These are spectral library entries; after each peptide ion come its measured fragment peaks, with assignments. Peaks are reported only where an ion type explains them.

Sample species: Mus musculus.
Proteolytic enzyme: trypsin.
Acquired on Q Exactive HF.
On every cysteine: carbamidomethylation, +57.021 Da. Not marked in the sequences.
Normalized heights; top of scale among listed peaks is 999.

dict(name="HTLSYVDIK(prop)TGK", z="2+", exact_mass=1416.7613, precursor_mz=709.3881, msms=[(110.072,999,"imm(H)"),(129.102,88,"y(1)-H2O"),(130.087,74,"y(1)-NH3"),(136.075,245,"imm(Y)"),(147.112,111,"y(1)"),(204.134,244,"y(2)"),(211.118,97,"a(2)"),(239.114,611,"b(2)"),(305.181,299,"y(3)"),(489.303,291,"y(4)"),(602.389,153,"y(5)"),(700.383,155,"p-H2O++"),(700.883,214,"p-NH3++"),(798.374,91,"b(7)-H2O"),(1066.571,173,"y(9)"),(1179.650,170,"y(10)")])
Estimated probability: 90%

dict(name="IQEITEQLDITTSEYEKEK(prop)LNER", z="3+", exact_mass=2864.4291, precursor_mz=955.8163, msms=[(197.128,158,"IT-H2O internal"),(215.139,165,"IT internal"),(225.123,284,"b(2)-NH3"),(240.098,145,"QE-H2O internal"),(242.150,943,"b(2)"),(258.108,281,"QE internal"),(304.160,70,"y(2)"),(349.207,98,"y(5)-H2O++"),(353.180,90,"b(3)-H2O"),(354.164,139,"b(3)-NH3"),(357.177,132,"QLD internal"),(359.155,241,"TEQ internal"),(371.192,999,"b(3)"),(418.202,177,"y(3)"),(472.240,146,"QEIT internal"),(531.287,174,"y(4)"),(715.404,216,"y(5)"),(841.914,159,"y(13)++"),(844.449,192,"y(6)"),(972.554,172,"y(7)"),(1012.508,200,"y(16)++"),(1191.569,215,"y(19)++"),(1264.641,231,"y(9)"),(1304.133,116,"y(21)-NH3++"),(1480.711,203,"y(11)"),(1581.769,214,"y(12)"),(1682.797,346,"y(13)"),(1683.808,405,"y(13) isotope"),(1795.877,142,"y(14)")])
Estimated probability: 90%